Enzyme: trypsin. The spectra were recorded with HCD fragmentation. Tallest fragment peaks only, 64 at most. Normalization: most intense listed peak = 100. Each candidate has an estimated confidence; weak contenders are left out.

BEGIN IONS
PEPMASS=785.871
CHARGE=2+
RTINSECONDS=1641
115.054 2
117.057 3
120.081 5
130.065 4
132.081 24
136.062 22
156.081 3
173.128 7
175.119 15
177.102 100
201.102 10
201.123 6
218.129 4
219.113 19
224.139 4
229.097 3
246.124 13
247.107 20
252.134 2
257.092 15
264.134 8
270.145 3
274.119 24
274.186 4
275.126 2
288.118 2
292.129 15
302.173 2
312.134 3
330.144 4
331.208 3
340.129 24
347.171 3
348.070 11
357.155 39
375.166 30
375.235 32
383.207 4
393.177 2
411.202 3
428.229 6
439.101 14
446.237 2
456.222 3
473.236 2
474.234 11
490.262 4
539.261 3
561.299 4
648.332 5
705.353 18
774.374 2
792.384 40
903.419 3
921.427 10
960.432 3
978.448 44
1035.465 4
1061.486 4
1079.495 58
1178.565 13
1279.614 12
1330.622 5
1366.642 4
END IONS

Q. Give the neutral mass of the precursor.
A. 1569.727 Da, calculated as (m/z − 1.00728) × 2.

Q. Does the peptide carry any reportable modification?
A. Yep: carbamidomethylation on the N-terminus.

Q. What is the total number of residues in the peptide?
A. Its length is 15 residues.

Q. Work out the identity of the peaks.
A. imm. F (120.081); int TV-CO (173.128); y_1 (175.119); a_1 (177.102); int TV (201.123); a_2 (264.134); b_2-H2O (274.119); y_2 (274.186); int TGE (288.118); b_2 (292.129); int TVT (302.173); b_3-H2O (375.166); y_3 (375.235); b_3 (393.177); y_4-NH3 (473.236); b_4-H2O (474.234); y_4 (490.262); y_5 (561.299); y_6 (648.332); y_7 (705.353); y_8-H2O (774.374); y_8 (792.384); y_9-H2O (903.419); y_9 (921.427); y_10-H2O (960.432); y_10 (978.448); y_11-H2O (1061.486); y_11 (1079.495); y_12 (1178.565); y_13 (1279.614); y_14 (1366.642)

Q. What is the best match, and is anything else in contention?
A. [+57.0215]-FSTVTGESGSADTVR, probability 85%

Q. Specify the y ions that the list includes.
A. y1, y2, y3, y4, y5, y6, y7, y8, y9, y10, y11, y12, y13 and y14.